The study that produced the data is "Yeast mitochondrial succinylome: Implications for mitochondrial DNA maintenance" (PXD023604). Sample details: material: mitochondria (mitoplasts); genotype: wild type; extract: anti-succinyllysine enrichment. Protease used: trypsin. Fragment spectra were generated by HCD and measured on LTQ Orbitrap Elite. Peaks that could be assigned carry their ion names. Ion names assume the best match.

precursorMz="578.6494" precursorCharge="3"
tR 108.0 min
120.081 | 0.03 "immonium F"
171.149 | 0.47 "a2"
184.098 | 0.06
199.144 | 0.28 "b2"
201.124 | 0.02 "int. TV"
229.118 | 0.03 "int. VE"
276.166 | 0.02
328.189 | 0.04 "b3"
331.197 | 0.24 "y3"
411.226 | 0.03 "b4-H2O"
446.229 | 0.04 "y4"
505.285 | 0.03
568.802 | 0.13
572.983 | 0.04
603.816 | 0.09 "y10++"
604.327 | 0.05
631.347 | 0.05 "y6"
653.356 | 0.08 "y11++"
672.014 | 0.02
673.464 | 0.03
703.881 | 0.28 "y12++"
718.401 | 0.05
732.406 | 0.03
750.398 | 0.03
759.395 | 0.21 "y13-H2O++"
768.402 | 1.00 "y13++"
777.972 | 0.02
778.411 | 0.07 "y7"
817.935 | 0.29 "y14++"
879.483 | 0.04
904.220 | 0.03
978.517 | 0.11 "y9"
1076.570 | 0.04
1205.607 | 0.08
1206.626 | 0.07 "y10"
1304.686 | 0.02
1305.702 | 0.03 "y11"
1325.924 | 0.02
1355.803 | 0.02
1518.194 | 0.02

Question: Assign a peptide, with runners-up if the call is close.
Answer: VVETVK[Succinyl]SLFGKDPSK [99%]

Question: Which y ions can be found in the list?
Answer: y3, y4, y6, y7, y9, y10, y11, y12, y13 and y14.

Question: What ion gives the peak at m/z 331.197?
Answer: The signal at m/z 331.197 is annotated y3: the last 3 residues (PSK), charge 1+.

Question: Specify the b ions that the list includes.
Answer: b2 and b3.

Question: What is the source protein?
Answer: Import motor subunit, mitochondrial (SSC1, P0CS90), residues 372 to 386.